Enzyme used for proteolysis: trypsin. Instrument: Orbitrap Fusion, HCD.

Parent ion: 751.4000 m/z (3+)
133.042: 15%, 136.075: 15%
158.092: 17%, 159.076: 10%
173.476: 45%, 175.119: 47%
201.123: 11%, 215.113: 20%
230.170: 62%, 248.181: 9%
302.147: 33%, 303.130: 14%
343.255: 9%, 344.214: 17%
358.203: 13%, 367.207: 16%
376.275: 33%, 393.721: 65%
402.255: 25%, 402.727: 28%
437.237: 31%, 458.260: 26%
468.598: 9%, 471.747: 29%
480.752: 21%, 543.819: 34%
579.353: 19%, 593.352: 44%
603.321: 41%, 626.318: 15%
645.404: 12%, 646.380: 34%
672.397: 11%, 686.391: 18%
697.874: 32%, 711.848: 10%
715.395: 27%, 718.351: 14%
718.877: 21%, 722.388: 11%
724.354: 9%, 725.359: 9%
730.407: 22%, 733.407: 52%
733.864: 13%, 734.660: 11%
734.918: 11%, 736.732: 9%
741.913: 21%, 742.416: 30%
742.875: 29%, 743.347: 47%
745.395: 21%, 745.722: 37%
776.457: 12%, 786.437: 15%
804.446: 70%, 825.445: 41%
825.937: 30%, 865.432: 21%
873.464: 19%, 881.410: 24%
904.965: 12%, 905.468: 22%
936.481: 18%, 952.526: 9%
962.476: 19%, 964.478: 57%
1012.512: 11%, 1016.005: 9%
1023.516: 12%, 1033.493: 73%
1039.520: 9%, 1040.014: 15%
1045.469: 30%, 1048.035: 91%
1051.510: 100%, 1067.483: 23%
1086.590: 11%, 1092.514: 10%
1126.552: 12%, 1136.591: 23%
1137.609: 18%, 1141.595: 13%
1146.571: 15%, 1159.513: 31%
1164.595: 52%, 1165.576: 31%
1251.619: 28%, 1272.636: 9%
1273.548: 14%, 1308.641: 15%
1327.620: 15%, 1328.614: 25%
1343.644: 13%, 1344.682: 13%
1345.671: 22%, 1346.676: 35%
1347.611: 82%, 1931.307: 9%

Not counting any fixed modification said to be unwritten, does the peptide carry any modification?
Yes, record a TMT 6/10/11-plex tag on the N-terminus and a TMT 6/10/11-plex tag on K3.

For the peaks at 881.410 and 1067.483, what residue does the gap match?
Peak-to-peak difference 186.073; matches tryptophan (W), residue mass 186.079.

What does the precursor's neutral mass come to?
It comes to 2251.178 Da, via (m/z − 1.00728) × 3.

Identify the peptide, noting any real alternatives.
(+229.16)-VDK(+229.16)NGNVWYDVNNTR (prob. 99%)

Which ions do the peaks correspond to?
immonium Y = 136.08, y1-NH3 = 158.09, y1 = 175.12, tag ion = 230.17, b6++ = 543.82, b7++ = 593.35, y5 = 603.32, b8++ = 686.39, y6 = 718.35, parent-H2O+++ = 745.40, parent-NH3+++ = 745.72, b10++ = 825.45, y7 = 881.41, y13++ = 904.97, y13++ isotope = 905.47, y14++ = 962.48, y8 = 1067.48

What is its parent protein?
Uncharacterized protein (CHLRE_09g406600v5, A8J7S1), residues 269 to 283.

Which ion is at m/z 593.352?
mz=593.352; ion=b7++; description=the first 7 residues (VDKNGNV), charge 2+

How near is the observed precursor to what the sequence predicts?
Referenced to the computed m/z of 751.3990, the error is +1.4 ppm.